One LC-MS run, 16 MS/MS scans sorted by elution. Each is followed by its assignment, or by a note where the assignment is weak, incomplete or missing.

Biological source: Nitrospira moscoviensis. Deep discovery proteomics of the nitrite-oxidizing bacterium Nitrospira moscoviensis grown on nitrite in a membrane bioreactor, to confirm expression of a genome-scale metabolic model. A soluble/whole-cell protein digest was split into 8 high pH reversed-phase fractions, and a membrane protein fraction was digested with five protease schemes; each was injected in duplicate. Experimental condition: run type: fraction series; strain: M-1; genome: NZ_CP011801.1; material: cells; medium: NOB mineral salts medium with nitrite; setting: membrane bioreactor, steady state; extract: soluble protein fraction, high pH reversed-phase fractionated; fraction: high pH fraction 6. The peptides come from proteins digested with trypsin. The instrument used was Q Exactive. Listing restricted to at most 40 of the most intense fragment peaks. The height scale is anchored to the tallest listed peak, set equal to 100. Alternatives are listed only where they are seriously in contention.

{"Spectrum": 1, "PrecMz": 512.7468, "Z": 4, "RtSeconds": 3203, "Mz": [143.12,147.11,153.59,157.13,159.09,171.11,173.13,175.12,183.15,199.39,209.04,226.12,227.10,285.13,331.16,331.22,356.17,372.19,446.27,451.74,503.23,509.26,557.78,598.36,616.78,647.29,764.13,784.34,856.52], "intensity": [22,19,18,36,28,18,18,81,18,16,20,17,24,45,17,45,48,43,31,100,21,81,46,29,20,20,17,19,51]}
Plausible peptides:
1. FHAFWTGSPN[+0.9840]GTQAVDRR 70%
2. other 30%
Neutral mass: 2046.958 Da
Labelled peaks: 143.12 is internal-AV-CO, 159.09 is W immonium, 171.11 is internal-AV, 175.12 is y1, 285.13 is b2, 331.22 is y2, 356.17 is b3, 372.19 is y10+++, 451.74 is y8++, 503.23 is b4, 509.26 is y9++, 557.78 is y10++

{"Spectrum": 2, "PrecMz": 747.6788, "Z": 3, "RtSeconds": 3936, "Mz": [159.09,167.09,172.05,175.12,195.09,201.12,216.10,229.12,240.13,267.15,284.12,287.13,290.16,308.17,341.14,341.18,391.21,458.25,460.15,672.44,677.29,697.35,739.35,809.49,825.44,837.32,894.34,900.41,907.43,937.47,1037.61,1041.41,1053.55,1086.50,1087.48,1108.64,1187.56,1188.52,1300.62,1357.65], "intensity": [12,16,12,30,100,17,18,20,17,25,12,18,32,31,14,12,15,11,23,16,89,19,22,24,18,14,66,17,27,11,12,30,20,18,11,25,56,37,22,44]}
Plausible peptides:
1. VEKPGEGSLGVFFGC[+57.0215]PSC[+57.0215]N[+0.9840]AK 80%
2. other 20%
Neutral mass: 2240.015 Da
Labelled peaks: 167.09 is y3++, 201.12 is a2, 229.12 is b2, 284.12 is internal-PGE, 341.14 is internal-PGEG, 460.15 is internal-PSC[+57.0215]N[+0.9840], 677.29 is y6, 697.35 is b7, 837.32 is y7, 894.34 is y8, 1041.41 is y9, 1053.55 is b11

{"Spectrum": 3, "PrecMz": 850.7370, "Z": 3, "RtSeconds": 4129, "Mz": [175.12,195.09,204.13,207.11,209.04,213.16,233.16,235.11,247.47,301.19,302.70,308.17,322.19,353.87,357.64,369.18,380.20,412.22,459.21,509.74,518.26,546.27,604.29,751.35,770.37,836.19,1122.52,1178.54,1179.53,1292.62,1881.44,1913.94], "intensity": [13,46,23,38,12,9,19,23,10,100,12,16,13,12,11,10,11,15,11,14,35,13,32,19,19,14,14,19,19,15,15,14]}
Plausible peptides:
1. GHLDKISDNMFLGANNAFSSEPGK via the M+1 peak 70%
2. GHLDKISDNMFLGAN[+0.9840]NAFSSEPGK 10%
3. GHLDKISDNMFLGANN[+0.9840]AFSSEPGK 5%
4. other 15%
Neutral mass: 2549.189 Da (M+1 peak)
Labelled peaks (best match): 195.09 is b2, 204.13 is y2, 207.11 is internal-FS-CO, 235.11 is internal-FS, 301.19 is y3, 308.17 is b3, 412.22 is y4-H2O, 604.29 is y6, 751.35 is y7, 1178.54 is y12

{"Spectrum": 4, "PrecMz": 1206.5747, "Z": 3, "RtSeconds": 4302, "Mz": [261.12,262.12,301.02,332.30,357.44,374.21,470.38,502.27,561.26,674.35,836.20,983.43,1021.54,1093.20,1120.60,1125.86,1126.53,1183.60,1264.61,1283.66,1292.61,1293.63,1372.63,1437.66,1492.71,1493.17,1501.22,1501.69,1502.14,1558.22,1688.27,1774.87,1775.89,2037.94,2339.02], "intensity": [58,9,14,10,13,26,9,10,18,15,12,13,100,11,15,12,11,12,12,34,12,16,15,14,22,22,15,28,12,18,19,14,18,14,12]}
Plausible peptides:
1. LEPYLQ[+0.9840]EC[+57.0215]GYSTYHTGPTHVYVPHLIGEEAR 45%
2. LEPYLQEC[+57.0215]GYSTYHTGPTHVYVPHLIGEEAR via the M+1 peak 45%
Neutral mass: 3616.702 Da
Labelled peaks (best match): 261.12 is internal-PY, 374.21 is internal-PYL, 502.27 is y9-H2O++, 561.26 is y5, 674.35 is y6, 1021.54 is y9, 1120.60 is y10, 1283.66 is y11, 1292.61 is y23++, 1372.63 is y24++, 1493.17 is y26-NH3++, 1501.69 is y26++, 1558.22 is y27++, 1688.27 is y29++

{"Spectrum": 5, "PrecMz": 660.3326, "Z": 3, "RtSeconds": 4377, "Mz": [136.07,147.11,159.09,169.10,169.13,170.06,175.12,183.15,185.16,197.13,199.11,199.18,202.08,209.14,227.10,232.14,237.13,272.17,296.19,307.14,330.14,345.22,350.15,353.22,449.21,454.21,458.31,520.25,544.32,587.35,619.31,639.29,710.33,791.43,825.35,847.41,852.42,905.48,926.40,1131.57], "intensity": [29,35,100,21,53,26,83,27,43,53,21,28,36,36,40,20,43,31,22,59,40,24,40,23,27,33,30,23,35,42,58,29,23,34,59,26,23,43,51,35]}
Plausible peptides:
1. VAPHDVPMPENGFEILGR via the M+1 peak 99%
Neutral mass: 1977.976 Da (M+1 peak)
Labelled peaks: 175.12 is y1, 232.14 is y2, 345.22 is y3, 350.15 is internal-PHD, 449.21 is internal-PHDV, 458.31 is y4, 520.25 is b5, 587.35 is y5, 619.31 is b6, 791.43 is y7, 847.41 is b8, 905.48 is y8, 1131.57 is y10

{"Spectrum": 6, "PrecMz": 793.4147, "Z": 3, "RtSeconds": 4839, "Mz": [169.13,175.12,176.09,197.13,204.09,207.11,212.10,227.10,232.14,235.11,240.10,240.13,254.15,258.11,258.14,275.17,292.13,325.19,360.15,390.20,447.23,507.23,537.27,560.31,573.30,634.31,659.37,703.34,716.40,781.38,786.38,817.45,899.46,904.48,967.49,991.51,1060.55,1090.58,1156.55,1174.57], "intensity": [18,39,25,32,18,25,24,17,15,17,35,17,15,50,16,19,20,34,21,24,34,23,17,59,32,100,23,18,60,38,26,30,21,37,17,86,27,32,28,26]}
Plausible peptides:
1. EQIPPHELETIVSSTGVLSQGR via the M+1 peak 99%
Neutral mass: 2377.222 Da (M+1 peak)
Labelled peaks: 175.12 is y1, 232.14 is y2, 240.10 is b2-H2O, 240.13 is internal-TGV-H2O, 258.11 is b2, 258.14 is internal-TGV, 447.23 is y4, 537.27 is b9++, 560.31 is y5, 659.37 is y6, 703.34 is internal-PPHELE, 716.40 is y7, 817.45 is y8, 904.48 is y9, 991.51 is y10, 1090.58 is y11, 1156.55 is b10-H2O, 1174.57 is b10

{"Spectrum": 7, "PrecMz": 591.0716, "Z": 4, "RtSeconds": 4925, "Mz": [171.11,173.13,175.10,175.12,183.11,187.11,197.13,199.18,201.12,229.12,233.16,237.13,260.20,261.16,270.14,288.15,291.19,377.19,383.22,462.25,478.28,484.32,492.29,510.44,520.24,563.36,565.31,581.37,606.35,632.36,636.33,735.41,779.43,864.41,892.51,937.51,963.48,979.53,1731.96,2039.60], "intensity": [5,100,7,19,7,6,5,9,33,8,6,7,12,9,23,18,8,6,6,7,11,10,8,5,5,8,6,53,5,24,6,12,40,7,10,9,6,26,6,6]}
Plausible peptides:
1. GITNLHVPSDVIIDASM[+15.9949]PPVIR via the M+1 peak 90%
Neutral mass: 2360.257 Da (M+1 peak)
Labelled peaks: 171.11 is b2, 175.12 is y1, 291.19 is y5++, 484.32 is y4, 581.37 is y5, 735.41 is b7, 937.51 is y9-CH4SO

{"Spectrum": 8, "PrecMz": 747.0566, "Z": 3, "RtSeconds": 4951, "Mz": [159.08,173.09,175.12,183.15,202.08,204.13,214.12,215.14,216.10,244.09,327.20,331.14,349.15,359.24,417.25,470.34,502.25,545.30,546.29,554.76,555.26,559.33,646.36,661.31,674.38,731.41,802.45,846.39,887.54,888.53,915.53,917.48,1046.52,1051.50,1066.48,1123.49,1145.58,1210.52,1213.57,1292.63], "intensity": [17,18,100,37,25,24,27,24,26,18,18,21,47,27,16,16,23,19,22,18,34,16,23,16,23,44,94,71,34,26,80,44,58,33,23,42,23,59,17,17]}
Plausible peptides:
1. RAFALSVGLLSGGYGQDELER via the M+1 peak 99%
Neutral mass: 2238.148 Da (M+1 peak)
Labelled peaks: 175.12 is y1, 202.08 is internal-SGG, 216.10 is internal-QD-CO, 244.09 is internal-QD, 349.15 is internal-YGQ, 417.25 is y3, 546.29 is y4, 559.33 is b5, 646.36 is b6, 661.31 is y5, 802.45 is b8, 846.39 is y7, 887.54 is a9, 915.53 is b9, 1066.48 is y9, 1123.49 is y10, 1210.52 is y11

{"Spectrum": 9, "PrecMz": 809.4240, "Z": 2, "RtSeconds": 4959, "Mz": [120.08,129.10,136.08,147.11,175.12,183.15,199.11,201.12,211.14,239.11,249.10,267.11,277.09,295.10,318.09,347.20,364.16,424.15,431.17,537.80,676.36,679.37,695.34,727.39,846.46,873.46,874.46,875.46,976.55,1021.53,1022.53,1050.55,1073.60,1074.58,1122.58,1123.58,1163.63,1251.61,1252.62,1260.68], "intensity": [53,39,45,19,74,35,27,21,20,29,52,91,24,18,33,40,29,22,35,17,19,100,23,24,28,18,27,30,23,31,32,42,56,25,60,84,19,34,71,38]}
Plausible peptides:
1. DGSPPLGFAVTLDATR via the M+1 peak 90%
Neutral mass: 1616.833 Da (M+1 peak)
Labelled peaks: 120.08 is F immonium, 175.12 is y1, 347.20 is y3, 676.36 is y6, 679.37 is y13++, 846.46 is y8, 1050.55 is y10, 1163.63 is y11, 1252.62 is b13-H2O, 1260.68 is y12

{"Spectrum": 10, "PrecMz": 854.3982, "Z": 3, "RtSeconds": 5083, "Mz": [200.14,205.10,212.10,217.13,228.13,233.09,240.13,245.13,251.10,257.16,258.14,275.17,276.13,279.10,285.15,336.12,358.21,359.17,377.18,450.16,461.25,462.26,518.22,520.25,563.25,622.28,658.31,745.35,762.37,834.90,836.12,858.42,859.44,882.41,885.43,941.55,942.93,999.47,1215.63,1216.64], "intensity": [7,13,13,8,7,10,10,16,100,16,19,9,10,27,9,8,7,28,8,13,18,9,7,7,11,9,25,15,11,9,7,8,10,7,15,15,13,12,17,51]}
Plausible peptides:
1. DYGNLIDTFRPGHADYTYWQK via the M+1 peak 90%
Neutral mass: 2560.173 Da (M+1 peak)
Labelled peaks: 200.14 is internal-NL-CO, 228.13 is internal-NL, 251.10 is a2, 257.16 is y2-H2O, 258.14 is y2-NH3, 275.17 is y2, 279.10 is b2, 285.15 is internal-GNL, 336.12 is b3, 450.16 is b4, 461.25 is y3, 520.25 is internal-DTFR, 563.25 is b5, 658.31 is b6-H2O, 834.90 is y13++, 885.43 is y14++, 942.93 is y15++, 999.47 is y16++

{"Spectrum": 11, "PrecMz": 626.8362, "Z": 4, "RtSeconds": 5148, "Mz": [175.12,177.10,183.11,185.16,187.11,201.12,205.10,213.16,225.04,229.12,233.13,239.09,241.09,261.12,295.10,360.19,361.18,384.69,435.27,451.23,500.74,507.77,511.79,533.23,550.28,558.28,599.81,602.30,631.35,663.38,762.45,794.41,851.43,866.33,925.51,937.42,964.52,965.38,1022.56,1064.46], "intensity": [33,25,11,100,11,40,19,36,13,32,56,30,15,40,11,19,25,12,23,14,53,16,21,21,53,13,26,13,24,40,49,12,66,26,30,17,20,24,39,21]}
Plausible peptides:
1. HVIHDPSVDVVVELIGGYEAAKR via the M+1 peak 90%
Neutral mass: 2503.316 Da (M+1 peak)
Labelled peaks: 175.12 is y1, 384.69 is b7-H2O++, 500.74 is b9++, 550.28 is b10++, 599.81 is b11++, 602.30 is b5, 794.41 is y7, 851.43 is y8, 964.52 is y9

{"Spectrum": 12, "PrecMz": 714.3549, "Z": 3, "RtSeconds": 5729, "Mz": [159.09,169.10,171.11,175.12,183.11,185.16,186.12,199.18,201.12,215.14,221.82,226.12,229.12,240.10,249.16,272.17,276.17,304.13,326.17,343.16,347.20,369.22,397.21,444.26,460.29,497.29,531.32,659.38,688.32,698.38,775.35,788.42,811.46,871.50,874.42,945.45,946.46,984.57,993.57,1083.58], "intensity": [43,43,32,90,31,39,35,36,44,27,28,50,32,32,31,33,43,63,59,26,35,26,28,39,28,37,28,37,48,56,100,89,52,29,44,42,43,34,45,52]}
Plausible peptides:
1. GTYLGPAFSDETIEQALATR via the M+1 peak 90%
Neutral mass: 2140.043 Da (M+1 peak)
Labelled peaks: 175.12 is y1, 226.12 is internal-GPA, 276.17 is y2, 304.13 is b3-H2O, 347.20 is y3, 460.29 is y4, 531.32 is y5, 659.38 is y6, 788.42 is y7

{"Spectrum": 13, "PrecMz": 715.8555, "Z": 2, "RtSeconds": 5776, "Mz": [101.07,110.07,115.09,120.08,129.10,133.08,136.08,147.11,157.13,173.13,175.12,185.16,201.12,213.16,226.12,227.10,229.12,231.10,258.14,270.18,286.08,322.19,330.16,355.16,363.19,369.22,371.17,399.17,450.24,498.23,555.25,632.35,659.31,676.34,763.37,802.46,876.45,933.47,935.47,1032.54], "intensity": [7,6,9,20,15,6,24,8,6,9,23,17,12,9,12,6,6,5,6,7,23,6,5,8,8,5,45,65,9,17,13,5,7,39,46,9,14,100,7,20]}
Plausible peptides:
1. C[+39.9949]AALVGLSPEQFR 70%
2. other 30%
Neutral mass: 1429.696 Da
Labelled peaks: 101.07 is Q immonium, 120.08 is F immonium, 173.13 is internal-LS-CO, 175.12 is y1, 185.16 is internal-LV-CO, 201.12 is internal-LS, 213.16 is internal-LV, 227.10 is internal-PE, 258.14 is internal-GLS, 270.18 is internal-LVG, 286.08 is b3, 322.19 is y2, 355.16 is internal-PEQ, 371.17 is a4, 399.17 is b4, 450.24 is y3, 498.23 is b5, 555.25 is b6, 659.31 is y5-NH3, 676.34 is y5, 763.37 is y6, 876.45 is y7, 933.47 is y8, 1032.54 is y9

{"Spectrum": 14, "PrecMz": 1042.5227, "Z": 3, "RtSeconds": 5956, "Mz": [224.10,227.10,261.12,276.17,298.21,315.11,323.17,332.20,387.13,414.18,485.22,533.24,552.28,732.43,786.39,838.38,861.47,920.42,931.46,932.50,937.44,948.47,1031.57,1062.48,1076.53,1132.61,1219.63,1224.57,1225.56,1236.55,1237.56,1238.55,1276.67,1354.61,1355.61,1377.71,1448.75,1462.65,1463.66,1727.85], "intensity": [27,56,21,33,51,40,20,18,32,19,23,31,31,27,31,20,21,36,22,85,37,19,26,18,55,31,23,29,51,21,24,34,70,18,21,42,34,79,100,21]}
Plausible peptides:
1. APSNYAAYVPDLPGC[+57.0215]VATGSTVAETETLIR via the M+2 peak 90%
Neutral mass: 3124.546 Da (M+2 peak)
Labelled peaks: 315.11 is internal-PGC[+57.0215], 414.18 is internal-PGC[+57.0215]V, 485.22 is internal-PGC[+57.0215]VA, 533.24 is b5, 732.43 is y6, 838.38 is b8, 861.47 is y7, 920.42 is b9-NH3, 931.46 is y18++, 932.50 is y8, 937.44 is b9, 1031.57 is y9, 1132.61 is y10, 1219.63 is y11, 1276.67 is y12, 1377.71 is y13, 1448.75 is y14

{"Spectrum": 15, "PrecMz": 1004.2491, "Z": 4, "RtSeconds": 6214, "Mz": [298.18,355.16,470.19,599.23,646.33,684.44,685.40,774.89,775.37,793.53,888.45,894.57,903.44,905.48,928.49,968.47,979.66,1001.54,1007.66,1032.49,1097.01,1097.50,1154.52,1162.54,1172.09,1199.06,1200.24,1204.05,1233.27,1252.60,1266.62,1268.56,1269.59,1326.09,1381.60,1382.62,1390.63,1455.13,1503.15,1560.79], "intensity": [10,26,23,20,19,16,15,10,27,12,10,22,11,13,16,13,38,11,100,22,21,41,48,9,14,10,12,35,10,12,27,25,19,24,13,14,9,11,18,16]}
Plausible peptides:
1. TLTVLRPIIPEQDEVDEEEQEFERDLIESWTPR via the M+2 peak 98%
Neutral mass: 4012.967 Da (M+2 peak)
Labelled peaks: 298.18 is b3-H2O, 355.16 is internal-PEQ, 470.19 is internal-PEQD, 599.23 is internal-PEQDE, 646.33 is y5, 684.44 is b6, 774.89 is y12++, 775.37 is y6, 888.45 is y7, 894.57 is b8, 903.44 is y14++, 979.66 is a9, 1001.54 is y8, 1007.66 is b9, 1032.49 is y16++, 1097.01 is y17++, 1097.50 is y17++ M+1, 1154.52 is y18++, 1204.05 is y19++, 1266.62 is y31+++, 1268.56 is y20++, 1326.09 is y21++, 1381.60 is y22-NH3++, 1503.15 is y24++

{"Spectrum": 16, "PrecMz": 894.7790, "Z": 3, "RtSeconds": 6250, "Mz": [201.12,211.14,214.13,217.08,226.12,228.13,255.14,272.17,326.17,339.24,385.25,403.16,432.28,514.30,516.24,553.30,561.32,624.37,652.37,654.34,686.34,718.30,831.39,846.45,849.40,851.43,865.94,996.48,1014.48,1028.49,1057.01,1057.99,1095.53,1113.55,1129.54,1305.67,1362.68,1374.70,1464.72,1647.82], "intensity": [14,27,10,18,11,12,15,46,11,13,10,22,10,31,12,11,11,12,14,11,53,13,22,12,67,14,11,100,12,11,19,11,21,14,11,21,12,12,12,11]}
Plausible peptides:
1. TDVGMDVLW[+15.9949]PSTGPLVFYGDELPR via the M+2 peak 90%
Neutral mass: 2681.315 Da (M+2 peak)
Labelled peaks: 211.14 is internal-PL, 217.08 is b2, 255.14 is y2-NH3, 272.17 is y2, 385.25 is y3, 403.16 is internal-DVGM, 514.30 is y4, 686.34 is y6, 718.30 is b7, 831.39 is b8, 849.40 is y7, 996.48 is y8, 1095.53 is y9, 1305.67 is y11, 1362.68 is y12, 1647.82 is y15